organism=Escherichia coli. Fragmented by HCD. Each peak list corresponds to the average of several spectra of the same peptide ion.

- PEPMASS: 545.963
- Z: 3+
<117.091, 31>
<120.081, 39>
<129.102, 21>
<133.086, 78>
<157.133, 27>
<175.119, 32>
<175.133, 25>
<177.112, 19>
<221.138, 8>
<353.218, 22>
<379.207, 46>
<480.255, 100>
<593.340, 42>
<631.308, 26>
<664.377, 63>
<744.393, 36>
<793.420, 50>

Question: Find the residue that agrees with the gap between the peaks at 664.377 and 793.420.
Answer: Observed 129.043, residue mass 129.043, matched to glutamate (E).

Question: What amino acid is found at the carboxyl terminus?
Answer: R = arginine.

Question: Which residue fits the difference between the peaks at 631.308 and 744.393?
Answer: gap=113.085; residue=leucine or isoleucine (L/I); residue mass=113.084

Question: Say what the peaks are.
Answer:
* 175.119 = y1+ +R
* 379.207 = y3+ +GF
* 480.255 = y4+ +T
* 593.340 = y5+ +I
* 664.377 = y6+ +A
* 793.420 = y7+ +E
* 353.218 = b3+ +Q(-17.03)KI
* 177.112 = b3++
* 631.308 = b5+ +YD
* 744.393 = b6+ +L
* 120.081 = Imm-F

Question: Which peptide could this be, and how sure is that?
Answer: Q(-17.03)KIYDLVEAITGFR
Conf.: 99%
Could also be: none

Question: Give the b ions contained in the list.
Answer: b3, b5 and b6.